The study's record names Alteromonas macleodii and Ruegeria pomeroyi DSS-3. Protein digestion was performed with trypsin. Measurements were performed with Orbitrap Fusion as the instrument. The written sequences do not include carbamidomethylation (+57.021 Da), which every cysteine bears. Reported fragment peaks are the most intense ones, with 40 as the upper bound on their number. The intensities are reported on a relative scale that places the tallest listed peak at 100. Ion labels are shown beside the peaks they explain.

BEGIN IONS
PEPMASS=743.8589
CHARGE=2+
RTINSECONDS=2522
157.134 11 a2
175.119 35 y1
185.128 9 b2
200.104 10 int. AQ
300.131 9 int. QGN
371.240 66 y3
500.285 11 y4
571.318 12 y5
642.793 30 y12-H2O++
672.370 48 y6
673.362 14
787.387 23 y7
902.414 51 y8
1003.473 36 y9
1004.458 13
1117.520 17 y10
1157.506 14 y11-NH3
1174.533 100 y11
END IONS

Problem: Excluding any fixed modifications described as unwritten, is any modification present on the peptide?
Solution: No modifications to list.

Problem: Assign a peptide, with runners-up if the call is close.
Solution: IAQGNTDDTAEPVR, near certain, 99%

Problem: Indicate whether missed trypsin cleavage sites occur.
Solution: There are none.

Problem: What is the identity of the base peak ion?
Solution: The m/z 1174.533 peak is y11, meaning the last 11 residues (GNTDDTAEPVR), charge 1+.

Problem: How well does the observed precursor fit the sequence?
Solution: That is an error of -1.8 ppm, since the calculated m/z is 743.8603.